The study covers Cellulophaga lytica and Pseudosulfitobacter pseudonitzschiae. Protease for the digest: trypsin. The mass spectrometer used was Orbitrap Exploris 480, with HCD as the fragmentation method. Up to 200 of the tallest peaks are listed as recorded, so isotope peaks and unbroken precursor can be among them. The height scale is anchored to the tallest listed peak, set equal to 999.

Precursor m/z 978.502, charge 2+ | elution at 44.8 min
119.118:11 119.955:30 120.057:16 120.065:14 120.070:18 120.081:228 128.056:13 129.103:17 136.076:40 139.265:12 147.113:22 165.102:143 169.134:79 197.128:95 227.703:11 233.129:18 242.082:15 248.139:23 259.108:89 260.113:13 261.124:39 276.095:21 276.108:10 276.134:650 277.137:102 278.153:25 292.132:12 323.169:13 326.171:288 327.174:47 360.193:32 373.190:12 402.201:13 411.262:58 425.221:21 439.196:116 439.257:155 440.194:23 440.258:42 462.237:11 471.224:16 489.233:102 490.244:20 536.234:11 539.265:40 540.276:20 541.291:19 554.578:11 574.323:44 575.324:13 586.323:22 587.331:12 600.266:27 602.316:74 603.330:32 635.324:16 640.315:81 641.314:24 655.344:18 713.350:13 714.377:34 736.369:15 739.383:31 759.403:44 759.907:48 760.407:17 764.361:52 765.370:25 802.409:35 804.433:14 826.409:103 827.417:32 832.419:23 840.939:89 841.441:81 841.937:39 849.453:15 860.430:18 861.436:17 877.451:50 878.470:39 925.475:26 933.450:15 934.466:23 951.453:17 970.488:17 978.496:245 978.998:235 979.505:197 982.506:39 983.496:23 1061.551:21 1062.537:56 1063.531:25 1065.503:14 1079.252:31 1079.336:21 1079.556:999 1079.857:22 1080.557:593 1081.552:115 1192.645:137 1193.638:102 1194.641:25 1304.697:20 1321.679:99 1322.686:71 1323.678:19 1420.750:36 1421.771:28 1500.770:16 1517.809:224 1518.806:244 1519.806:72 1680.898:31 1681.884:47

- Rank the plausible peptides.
  FQYPVEIPGVSVTNFMK
Reliability: firm
Other candidates: none in contention

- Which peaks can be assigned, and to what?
  147.113 [y1] | 278.153 [y2] | 425.221 [y3] | 539.265 [y4] | 640.315 [y5] | 739.383 [y6] | 826.409 [y7] | 925.475 [y8] | 982.506 [y9] | 1079.556 [y10] | 540.276 [y10^2] | 1192.645 [y11] | 1321.679 [y12] | 1420.750 [y13] | 1517.809 [y14] | 759.403 [y14^2] | 1680.898 [y15] | 840.939 [y15^2] | 276.134 [b2] | 439.196 [b3] | 635.324 [b5] | 764.361 [b6] | 877.451 [b7] | 129.103 [y1-18] | 261.124 [y2-17] | 1061.551 [y10-18] | 1062.537 [y10-17] | 1500.770 [y14-17] | 832.419 [y15-17^2] | 259.108 [b2-17] | 860.430 [b7-17] | 248.139 [a2] | 736.369 [a6] | 849.453 [a7] | 978.496 [p^2] | 169.134 [PV-28 internal] | 197.128 [PV internal] | 326.171 [PVE internal] | 360.193 [YPV internal] | 402.201 [SVTN internal] | 439.257 [PVEI internal] | 462.237 [VTNF internal] | 489.233 [YPVE internal] | 120.081 [Imm-F] | 136.076 [Imm-Y] | 260.113 [b2-17+i] | 277.137 [b2+i] | 327.174 [PVE internal+i] | 440.258 [PVEI internal+i] | 641.314 [y5+i] | 759.907 [y14^2+i] | 760.407 [y14^2+2i] | 765.370 [b6+i] | 827.417 [y7+i] | 841.441 [y15^2+i] | 841.937 [y15^2+2i] | 861.436 [b7-17+i] | 978.998 [p^2+i] | 979.505 [p^2+2i] | 1080.557 [y10+i] | 1081.552 [y10+2i] | 1193.638 [y11+i] | 1194.641 [y11+2i] | 1322.686 [y12+i] | 1323.678 [y12+2i] | 1518.806 [y14+i] | 1519.806 [y14+2i]

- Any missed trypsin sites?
  No missed sites.